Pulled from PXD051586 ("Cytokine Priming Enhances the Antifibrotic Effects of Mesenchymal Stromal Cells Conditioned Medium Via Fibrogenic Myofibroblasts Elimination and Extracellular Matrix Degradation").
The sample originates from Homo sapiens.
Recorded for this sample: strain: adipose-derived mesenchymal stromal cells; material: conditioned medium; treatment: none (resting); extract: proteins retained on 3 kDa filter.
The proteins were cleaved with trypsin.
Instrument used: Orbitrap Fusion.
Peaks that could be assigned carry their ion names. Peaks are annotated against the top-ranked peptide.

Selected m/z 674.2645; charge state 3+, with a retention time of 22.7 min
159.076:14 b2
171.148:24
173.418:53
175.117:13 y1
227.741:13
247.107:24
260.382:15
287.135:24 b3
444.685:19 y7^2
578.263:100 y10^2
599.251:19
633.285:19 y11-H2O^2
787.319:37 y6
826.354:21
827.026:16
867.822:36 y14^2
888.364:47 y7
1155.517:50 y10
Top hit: TGQC[Carboxymethyl]EC[Carboxymethyl]QPGITGQHC[Carboxymethyl]ER
Estimated probability: 0.90
Calculated mass: 2019.7721 Da; Precursor error: -0.2 ppm; Matched intensity: 66%; Backbone bonds with an ion: 6 of 16; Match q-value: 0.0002; Measured neutral mass: 2019.772 Da